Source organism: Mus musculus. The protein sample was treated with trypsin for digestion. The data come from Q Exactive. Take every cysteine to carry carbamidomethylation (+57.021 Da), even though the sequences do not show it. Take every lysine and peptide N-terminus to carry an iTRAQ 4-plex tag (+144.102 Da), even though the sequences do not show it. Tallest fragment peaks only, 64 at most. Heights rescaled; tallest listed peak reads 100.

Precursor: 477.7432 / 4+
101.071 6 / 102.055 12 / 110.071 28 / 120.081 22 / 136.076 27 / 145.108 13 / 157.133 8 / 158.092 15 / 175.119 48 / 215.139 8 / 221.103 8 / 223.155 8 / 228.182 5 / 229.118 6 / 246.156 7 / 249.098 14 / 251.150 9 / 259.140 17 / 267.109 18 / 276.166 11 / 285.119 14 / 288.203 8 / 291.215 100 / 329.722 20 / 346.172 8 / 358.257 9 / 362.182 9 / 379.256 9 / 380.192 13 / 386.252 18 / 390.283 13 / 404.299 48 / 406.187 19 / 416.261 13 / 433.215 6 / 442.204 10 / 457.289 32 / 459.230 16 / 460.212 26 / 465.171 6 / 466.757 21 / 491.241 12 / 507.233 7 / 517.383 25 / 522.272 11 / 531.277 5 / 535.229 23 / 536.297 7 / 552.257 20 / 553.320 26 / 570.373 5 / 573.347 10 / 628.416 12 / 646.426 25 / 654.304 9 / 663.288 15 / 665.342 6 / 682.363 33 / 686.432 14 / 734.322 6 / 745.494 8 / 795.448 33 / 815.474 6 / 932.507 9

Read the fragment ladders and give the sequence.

The neutral mass is 1906.944 Da for the 4+ precursor at m/z 477.7432.

The y ladder begins at 19.018 (water plus a proton) and is read from the C-terminus:
y1 175.119: +156.101 = R
y2 288.203: +113.084 = L/I
y3 416.261: +128.058 = Q
y4 553.320: +137.059 = H
y5 682.363: +129.043 = E
y6 795.448: +113.085 = L/I
y7 932.507: +137.059 = H
MH+ minus the last y ion: 975.44 = an unread stretch

From the N-terminus, the b series, with one proton (1.007) as its origin:
b1 246.156: +245.149 = T with the terminal +144.10
b2 406.187: +160.031 = C(+57.02)
b3 535.229: +129.042 = E
b4 663.288: +128.059 = Q
b5 734.322: +71.034 = A

b 734.322 plus y 932.507 differs from the neutral mass plus two protons by 242.13 = possibly E + L/I

From these steps alone: TCEQA[gap 242.13]HLEHQLR. Any L could be I.

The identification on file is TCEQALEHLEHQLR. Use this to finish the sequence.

242.13 Da is LE, whose residues add up to 242.127.
Total: 1906.944 Da calculated, 1906.944 Da from the precursor.

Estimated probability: 0.99
Peak assignments: {"175.119": "y1", "288.203": "y2", "416.261": "y3", "553.320": "y4", "682.363": "y5", "795.448": "y6", "932.507": "y7", "466.757": "y7^2", "531.277": "y8^2", "246.156": "b1", "406.187": "b2", "535.229": "b3", "663.288": "b4", "734.322": "b5", "158.092": "y1-NH3", "536.297": "y4-NH3", "665.342": "y5-NH3", "522.272": "y8-H2O^2", "507.233": "a3", "362.182": "internal LEH-H2O", "380.192": "internal LEH", "101.071": "Imm-Q", "102.055": "Imm-E", "110.071": "Imm-H", "145.108": "whole tag"}